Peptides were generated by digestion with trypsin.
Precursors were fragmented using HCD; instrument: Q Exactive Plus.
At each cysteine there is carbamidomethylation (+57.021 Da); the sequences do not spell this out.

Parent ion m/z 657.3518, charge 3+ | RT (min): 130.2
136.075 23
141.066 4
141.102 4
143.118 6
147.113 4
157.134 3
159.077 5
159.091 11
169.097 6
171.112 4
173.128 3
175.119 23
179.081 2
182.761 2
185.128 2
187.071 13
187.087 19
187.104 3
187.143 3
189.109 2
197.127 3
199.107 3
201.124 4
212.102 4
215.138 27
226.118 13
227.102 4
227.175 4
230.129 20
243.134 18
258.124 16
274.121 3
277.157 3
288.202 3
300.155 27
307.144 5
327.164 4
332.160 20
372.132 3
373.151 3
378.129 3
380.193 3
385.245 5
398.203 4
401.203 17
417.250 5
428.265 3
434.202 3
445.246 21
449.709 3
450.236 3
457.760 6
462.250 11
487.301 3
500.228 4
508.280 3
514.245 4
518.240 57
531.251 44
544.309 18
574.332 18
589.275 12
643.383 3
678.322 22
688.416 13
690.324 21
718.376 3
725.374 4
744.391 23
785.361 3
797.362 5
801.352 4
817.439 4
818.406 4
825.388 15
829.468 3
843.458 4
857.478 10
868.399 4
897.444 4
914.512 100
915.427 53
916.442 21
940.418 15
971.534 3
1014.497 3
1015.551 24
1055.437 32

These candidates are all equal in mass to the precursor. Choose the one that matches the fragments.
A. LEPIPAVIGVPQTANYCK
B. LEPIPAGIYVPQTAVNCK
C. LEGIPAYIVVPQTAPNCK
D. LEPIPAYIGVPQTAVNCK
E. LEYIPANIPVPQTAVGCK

Candidate C: LEGIPAYIVVPQTAPNCK.

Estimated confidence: near certain, 99%
Fragment assignments:
ion	m/z
y1	147.113
y2	307.144
y4	518.240
y5	589.275
y6	690.324
y8	915.427
y9	1014.497
b2	243.134
b3	300.155
b7	744.391
b8	857.478
y4-18	500.228
y7-17	801.352
y8-17^2	449.709
a2	215.138
int PQT	327.164
int PAY	332.160
int PNC	372.132
int PQTA	398.203
int IPAY	445.246
int PAYIV	544.309
int PAYIVV	643.383
imm(Y)	136.075